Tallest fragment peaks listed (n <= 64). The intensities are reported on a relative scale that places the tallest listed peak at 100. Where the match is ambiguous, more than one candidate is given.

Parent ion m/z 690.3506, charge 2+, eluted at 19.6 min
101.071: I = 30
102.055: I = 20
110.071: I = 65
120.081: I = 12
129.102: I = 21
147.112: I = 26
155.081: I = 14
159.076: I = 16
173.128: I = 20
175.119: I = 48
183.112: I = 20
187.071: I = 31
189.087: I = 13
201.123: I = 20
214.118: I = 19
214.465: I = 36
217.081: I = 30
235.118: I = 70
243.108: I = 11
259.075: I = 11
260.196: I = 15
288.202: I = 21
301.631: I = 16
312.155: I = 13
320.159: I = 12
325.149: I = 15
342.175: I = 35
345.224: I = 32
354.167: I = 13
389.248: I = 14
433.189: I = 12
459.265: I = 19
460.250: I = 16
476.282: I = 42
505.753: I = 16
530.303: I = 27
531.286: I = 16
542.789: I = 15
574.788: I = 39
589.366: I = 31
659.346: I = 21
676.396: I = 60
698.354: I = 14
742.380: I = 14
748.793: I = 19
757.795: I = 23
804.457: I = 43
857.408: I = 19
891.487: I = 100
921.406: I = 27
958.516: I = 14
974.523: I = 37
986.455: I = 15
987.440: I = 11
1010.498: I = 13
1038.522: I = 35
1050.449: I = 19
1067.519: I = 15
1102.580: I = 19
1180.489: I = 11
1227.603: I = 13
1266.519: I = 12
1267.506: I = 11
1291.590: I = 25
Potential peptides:
1. VNQM[Oxidation]SQSLSTIR, probability 99%
Modifications: oxidation on M4; Elemental formula: C55H98N18O21S; Calculated monoisotopic mass: 1378.6875 Da; Precursor error: -0.6 ppm; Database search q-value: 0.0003
Peaks accounted for:
- 891.487: y8
- 676.396: y6
- 175.119: y1
- 804.457: y7
- 476.282: y4
- 574.788: y10-H2O^2+
- 974.523: y9-CH4SO
- 342.175: b3
- 1038.522: y9
- 589.366: y5
- 101.071: imm. Q
- 288.202: y2
- 214.118: b2
- 1102.580: y10-CH4SO
- 325.149: b3-NH3
- 389.248: y3
Another precursor seems to contribute: LSEEDM[Oxidation]EANGIR, charge 2, m/z 690.31; its peaks: b2 201.123, y3 345.224, y4 459.265, y5 530.303, y6 659.346, y8 921.406, y9 1050.449, y11 1266.519

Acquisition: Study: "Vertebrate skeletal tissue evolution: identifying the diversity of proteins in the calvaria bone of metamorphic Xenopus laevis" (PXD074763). Sample species: Xenopus laevis. Conditions of this sample: material: calvaria bone (frontoparietal); time: stage NF60 (metamorphic tadpole). Protease for the digest: trypsin. Which instrument and fragmentation? Q Exactive HF-X and HCD.